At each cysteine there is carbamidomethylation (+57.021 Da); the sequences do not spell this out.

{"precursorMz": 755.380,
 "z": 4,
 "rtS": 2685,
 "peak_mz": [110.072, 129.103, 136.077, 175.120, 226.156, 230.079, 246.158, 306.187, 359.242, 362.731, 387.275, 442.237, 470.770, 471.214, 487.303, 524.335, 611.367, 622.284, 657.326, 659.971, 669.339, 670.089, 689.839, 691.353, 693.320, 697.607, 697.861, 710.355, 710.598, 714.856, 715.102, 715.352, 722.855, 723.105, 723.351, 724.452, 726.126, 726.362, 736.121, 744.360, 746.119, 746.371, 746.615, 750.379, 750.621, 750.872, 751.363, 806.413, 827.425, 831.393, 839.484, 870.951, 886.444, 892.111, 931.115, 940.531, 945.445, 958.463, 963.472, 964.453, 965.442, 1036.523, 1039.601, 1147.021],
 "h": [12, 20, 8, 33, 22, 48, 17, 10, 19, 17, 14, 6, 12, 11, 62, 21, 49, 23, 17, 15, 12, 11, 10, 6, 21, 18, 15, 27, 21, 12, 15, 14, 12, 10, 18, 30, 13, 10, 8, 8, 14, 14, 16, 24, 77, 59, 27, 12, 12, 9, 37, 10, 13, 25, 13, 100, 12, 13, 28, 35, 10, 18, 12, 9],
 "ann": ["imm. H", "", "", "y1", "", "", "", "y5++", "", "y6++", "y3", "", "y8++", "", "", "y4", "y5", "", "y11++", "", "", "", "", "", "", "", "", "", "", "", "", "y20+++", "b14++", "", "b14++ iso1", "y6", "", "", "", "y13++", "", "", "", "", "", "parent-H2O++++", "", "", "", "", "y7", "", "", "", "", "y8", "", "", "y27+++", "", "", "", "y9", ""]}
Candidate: [Carbamyl]-SVSMIASRKPTDGASSSNCVTDISHLVR
P(correct): 90%
Calculated mass: 3017.4659 Da; Organism: Homo sapiens; Observed mass: 3017.491 Da

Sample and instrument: Taxonomy: Homo sapiens. The fragmentation method was HCD.